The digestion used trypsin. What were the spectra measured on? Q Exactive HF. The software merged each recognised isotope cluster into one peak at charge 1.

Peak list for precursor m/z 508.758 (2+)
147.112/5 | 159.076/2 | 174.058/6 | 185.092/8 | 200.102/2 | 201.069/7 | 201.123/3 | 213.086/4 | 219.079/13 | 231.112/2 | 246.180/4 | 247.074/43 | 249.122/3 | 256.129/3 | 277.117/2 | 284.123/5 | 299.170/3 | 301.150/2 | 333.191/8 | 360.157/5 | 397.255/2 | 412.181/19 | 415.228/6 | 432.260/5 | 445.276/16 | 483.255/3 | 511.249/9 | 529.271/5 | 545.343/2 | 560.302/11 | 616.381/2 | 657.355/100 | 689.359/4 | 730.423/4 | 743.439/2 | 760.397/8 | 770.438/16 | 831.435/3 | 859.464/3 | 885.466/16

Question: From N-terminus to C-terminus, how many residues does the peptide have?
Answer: Number of residues: 9.

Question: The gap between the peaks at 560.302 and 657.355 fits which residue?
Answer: Spacing 97.053 -> proline (P), residue mass 97.053.

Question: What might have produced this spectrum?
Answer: MDLPDAQVK [99%]

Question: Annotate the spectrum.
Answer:
147.112 → y_1
185.092 → internal-PD-CO
200.102 → internal-AQ
213.086 → internal-PD
219.079 → a_2
246.180 → y_2
247.074 → b_2
284.123 → internal-PDA
299.170 → internal-AQV
360.157 → b_3
412.181 → internal-PDAQ
445.276 → y_4
511.249 → internal-PDAQV
560.302 → y_5
657.355 → y_6
770.438 → y_7
885.466 → y_8

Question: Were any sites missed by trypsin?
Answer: Zero missed sites.